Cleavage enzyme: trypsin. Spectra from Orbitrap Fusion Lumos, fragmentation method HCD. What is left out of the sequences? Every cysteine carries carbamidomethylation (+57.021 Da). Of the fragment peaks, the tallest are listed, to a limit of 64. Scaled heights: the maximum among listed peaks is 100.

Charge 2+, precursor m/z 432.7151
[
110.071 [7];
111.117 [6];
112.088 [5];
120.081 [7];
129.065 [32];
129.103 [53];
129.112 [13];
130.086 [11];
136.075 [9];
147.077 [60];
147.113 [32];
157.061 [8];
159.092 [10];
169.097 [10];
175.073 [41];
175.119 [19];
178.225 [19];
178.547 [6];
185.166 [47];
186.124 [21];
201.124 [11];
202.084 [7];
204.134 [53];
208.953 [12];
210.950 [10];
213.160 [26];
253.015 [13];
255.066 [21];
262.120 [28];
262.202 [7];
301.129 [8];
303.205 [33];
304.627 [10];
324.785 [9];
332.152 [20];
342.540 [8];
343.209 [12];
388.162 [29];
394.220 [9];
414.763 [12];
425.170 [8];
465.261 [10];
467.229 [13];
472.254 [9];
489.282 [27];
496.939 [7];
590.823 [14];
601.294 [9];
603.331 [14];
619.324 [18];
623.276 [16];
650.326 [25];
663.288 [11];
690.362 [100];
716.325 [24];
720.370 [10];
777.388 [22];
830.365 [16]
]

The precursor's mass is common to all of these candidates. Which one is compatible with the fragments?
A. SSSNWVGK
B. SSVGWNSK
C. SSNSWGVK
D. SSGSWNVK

Option: A; peptide: SSSNWVGK. Match counts for b and y ions: 8 for A, 4 for B, 6 for C and 4 for D.

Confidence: very high
Fragment matches: [(129.103, "y1-H2O"), (130.086, "y1-NH3"), (147.077, "a2"), (147.113, "y1"), (157.061, "b2-H2O"), (159.092, "immonium W"), (175.073, "b2"), (186.124, "y2-H2O"), (204.134, "y2"), (303.205, "y3"), (388.162, "int(SNW)"), (472.254, "y4-NH3"), (489.282, "y4"), (603.331, "y5"), (690.362, "y6"), (777.388, "y7")]